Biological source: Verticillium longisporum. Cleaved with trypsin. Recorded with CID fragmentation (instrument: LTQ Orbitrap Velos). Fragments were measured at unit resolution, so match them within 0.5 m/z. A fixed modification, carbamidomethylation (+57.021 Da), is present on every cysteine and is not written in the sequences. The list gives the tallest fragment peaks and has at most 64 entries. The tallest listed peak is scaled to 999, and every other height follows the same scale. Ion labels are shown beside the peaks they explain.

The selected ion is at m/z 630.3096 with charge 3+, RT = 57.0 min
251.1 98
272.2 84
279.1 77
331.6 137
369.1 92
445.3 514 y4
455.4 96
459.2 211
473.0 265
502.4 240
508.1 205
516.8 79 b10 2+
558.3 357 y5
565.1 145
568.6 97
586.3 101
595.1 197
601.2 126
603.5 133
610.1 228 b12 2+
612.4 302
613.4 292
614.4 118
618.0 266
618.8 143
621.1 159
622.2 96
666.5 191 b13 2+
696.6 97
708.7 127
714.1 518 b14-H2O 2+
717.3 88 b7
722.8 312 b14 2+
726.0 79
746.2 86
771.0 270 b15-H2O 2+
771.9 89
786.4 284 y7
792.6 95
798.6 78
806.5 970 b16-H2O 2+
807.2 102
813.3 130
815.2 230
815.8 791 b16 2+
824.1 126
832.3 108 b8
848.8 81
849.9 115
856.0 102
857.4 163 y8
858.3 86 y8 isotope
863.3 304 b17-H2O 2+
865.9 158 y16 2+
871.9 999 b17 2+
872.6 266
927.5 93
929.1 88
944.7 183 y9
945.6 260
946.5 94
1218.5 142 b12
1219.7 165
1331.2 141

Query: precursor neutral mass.
The expression (m/z − 1.00728) × 3 evaluates to 1887.907 Da.

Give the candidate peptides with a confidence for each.
* ASENAEDDISADLLNAIK: 0.99